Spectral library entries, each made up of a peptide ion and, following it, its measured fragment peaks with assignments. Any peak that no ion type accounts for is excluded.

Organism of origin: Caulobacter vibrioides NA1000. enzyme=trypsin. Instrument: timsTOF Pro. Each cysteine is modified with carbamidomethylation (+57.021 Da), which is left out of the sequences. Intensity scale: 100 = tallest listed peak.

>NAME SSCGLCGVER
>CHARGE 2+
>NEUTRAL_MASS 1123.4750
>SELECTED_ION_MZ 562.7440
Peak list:
335.106 : 6 <b3>
392.124 : 9 <b4>
460.251 : 37 <y4>
487.195 : 10 <b5-H2O>
519.226 : 16 <y9^2>
620.281 : 100 <y5>
733.369 : 39 <y6>
790.391 : 84 <y7>
950.420 : 96 <y8>
1124.489 : 30 <precursor>
Estimated confidence: 0.99

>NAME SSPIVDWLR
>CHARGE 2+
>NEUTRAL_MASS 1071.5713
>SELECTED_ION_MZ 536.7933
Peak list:
254.115 : 6 <b3-H2O>
397.247 : 3 <internal SPIV>
474.282 : 38 <y3>
484.277 : 2 <b5>
528.284 : 10 <precursor-NH3^2>
589.311 : 36 <y4>
688.380 : 100 <y5>
801.461 : 27 <y6>
898.512 : 76 <y7>
Estimated confidence: 0.99

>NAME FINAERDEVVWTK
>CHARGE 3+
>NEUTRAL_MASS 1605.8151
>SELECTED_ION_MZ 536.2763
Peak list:
233.167 : 2 <a2>
248.158 : 4 <y2>
434.238 : 4 <y3>
487.252 : 2 <y12^3>
530.608 : 3 <precursor-NH3^3>
533.305 : 6 <y4>
572.295 : 3 <y9-H2O^2>
1232.633 : 17 <y10>
1346.673 : 100 <y11>
1459.744 : 33 <y12>
Estimated confidence: 0.95

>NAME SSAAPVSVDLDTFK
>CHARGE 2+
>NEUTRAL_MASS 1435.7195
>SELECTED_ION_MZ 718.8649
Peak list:
228.096 : 7 <b3-H2O>
246.108 : 2 <b3>
317.144 : 11 <b4>
355.197 : 2 <internal APVS>
395.233 : 10 <y3>
414.198 : 1 <b5>
738.364 : 6 <y6>
837.433 : 4 <y7>
924.457 : 16 <y8>
1023.540 : 3 <y9>
1120.593 : 100 <y10>
1191.623 : 11 <y11>
Estimated confidence: 0.99

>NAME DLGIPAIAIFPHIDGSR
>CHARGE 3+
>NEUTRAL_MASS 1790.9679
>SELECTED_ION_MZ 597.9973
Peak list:
201.126 : 17 <a2>
282.180 : 13 <internal IPA>
286.143 : 14 <b3>
319.172 : 5 <y3>
332.194 : 5 <internal AIF>
353.219 : 9 <internal PAIA>
613.374 : 14 <internal PAIAIF>
648.850 : 9 <y12^2>
684.341 : 12 <y6>
697.380 : 28 <y13^2>
781.395 : 100 <y7>
910.451 : 5 <y8-H2O>
928.463 : 22 <y8>
1041.546 : 7 <y9>
1225.667 : 41 <y11>
Estimated confidence: 0.99